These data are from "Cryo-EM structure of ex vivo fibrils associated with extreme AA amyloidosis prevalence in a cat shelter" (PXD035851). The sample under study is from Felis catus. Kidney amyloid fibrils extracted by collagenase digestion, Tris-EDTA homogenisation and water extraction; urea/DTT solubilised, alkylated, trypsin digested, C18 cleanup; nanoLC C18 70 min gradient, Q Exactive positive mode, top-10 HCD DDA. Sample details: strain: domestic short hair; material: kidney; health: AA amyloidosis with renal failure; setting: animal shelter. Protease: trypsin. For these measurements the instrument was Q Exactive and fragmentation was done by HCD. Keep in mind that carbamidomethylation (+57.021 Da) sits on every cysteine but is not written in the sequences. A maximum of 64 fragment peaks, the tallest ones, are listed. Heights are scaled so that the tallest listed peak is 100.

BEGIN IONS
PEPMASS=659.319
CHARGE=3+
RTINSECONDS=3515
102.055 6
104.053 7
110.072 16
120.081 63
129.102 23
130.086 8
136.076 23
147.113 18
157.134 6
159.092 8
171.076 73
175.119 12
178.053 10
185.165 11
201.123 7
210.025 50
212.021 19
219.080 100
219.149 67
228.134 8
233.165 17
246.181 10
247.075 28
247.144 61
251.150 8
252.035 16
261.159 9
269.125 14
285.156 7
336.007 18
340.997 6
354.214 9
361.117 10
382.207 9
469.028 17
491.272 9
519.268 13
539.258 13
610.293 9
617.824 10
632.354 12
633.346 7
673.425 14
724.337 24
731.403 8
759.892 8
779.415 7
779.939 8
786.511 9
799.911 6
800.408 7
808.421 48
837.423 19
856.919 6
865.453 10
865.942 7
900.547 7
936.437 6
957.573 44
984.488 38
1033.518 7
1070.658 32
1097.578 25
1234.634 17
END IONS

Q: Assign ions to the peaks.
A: 219.080 a2, 120.081 Imm-F, 808.421 y14^2, 984.488 y8, 247.075 b2, 1097.578 y9, 724.337 y6, 136.076 Imm-Y, 837.423 y7, 1234.634 y10, 233.165 int. LF-CO, 110.072 Imm-H, 269.125 int. NPG, 519.268 int. PGNLH, 539.258 y4, 175.119 y1, 632.354 int. PGNLHL, 617.824 y10^2, 361.117 b3, 382.207 int. PGNL, 261.159 int. LF, 610.293 y5, 759.892 y13^2, 251.150 int. LH, 228.134 int. NL, 104.053 Imm-M, 285.156 int. GNL, 800.408 y14-NH3^2 iso1, 799.911 y14-NH3^2

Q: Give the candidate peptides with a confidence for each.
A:
1) DMNPGNLHLFINAYNSR | confident, 99%

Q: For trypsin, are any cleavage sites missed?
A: Missed sites: 0.